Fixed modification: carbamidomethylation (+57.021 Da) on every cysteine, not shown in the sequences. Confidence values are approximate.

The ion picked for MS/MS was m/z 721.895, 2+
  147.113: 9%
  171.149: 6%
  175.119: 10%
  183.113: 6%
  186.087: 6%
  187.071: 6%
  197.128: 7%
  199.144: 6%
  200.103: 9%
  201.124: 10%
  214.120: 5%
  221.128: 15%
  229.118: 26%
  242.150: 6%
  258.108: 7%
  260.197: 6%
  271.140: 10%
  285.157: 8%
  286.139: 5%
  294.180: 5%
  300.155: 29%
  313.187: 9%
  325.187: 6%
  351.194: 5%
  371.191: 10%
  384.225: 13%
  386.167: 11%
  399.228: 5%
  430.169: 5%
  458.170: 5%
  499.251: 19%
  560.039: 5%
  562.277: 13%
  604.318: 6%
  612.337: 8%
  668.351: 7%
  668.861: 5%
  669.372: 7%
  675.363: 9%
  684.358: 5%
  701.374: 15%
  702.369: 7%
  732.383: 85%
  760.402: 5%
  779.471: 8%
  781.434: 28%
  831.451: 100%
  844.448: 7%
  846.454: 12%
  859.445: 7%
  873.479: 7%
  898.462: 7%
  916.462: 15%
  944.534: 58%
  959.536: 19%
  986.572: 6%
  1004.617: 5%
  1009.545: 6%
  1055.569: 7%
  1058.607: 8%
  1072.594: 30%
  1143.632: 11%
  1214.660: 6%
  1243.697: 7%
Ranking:
#1 LDAAQIVGLNCLR: 0.99
Modifications: only the fixed ones
Calculated monoisotopic mass: 1441.7711 Da
Explained intensity: 63%
Bond coverage: 9 of 12
Organism: Homo sapiens
Interpreted peaks:
y1 175.119
int DA 187.071
int AQ 200.103
a2 201.124
b2 229.118
int QI 242.150
int DAA 258.108
int AAQ 271.140
int GLN 285.157
b3 300.155
int AQI 313.187
b4 371.191
int AAQI 384.225
int DAAQ 386.167
b5 499.251
y4 562.277
b6 612.337
y5 675.363
y6 732.383
y7 831.451
y8 944.534
y9-NH3 1055.569
y9 1072.594
y10 1143.632
y11 1214.660

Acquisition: organism=Homo sapiens. Experimental condition: strain: NB4; material: cells; medium: RPMI-1640; method: label-free nanoLC-MS/MS, Q Exactive, Top10 HCD. The fragmentation method was HCD.